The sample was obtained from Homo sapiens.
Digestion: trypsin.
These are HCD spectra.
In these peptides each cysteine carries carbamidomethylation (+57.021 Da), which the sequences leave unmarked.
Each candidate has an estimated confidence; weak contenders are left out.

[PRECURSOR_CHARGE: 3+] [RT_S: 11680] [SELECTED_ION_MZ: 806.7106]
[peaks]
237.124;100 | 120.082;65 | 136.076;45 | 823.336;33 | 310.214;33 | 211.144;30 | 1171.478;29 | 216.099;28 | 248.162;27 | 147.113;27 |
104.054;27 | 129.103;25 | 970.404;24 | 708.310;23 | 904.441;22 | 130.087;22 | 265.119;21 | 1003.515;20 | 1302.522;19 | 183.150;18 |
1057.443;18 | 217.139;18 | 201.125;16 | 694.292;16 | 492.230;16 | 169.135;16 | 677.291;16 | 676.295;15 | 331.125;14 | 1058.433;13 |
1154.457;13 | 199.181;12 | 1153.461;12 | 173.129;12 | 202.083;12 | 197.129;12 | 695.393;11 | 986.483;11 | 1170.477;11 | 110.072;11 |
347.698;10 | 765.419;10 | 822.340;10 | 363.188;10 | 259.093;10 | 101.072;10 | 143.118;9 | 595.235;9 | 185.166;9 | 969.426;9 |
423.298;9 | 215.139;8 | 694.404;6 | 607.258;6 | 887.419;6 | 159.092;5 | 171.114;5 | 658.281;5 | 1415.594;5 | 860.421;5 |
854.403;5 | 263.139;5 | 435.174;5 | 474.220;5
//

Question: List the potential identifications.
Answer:
* TYNTDVPLVLMNSFN[Deamidated]TDEDTK - very strong, 99%

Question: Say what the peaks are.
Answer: 104.054: imm(M) | 120.082: imm(F) | 129.103: y1-H2O | 130.087: y1-NH3 | 136.076: imm(Y) | 147.113: y1 | 169.135: int(VP-CO) | 183.150: int(PL-CO) | 197.129: int(VP) | 202.083: int(NS) | 211.144: int(PL) | 216.099: int(NT) | 237.124: a2 | 248.162: y2 | 265.119: b2 | 310.214: int(VPL) | 331.125: int(NTD) | 363.188: y3 | 423.298: int(PLVL) | 474.220: y4-H2O | 492.230: y4 | 595.235: b5 | 607.258: y5 | 676.295: b6-H2O | 708.310: y6 | 823.336: y7 | 854.403: y15-NH3^2 | 887.419: b8-NH3 | 904.441: b8 | 970.404: y8 | 986.483: b9-NH3 | 1003.515: b9 | 1057.443: y9 | 1153.461: y10-H2O | 1154.457: y10-NH3 | 1171.478: y10 | 1302.522: y11 | 1415.594: y12

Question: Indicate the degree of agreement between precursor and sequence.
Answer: m/z calculated: 806.7054. Resulting error: +6.4 ppm.

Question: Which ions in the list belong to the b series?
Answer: b2, b5, b8 and b9.

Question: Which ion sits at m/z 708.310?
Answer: m/z 708.310 is labelled y6, which refers to the last 6 residues (TDEDTK), charge 1+.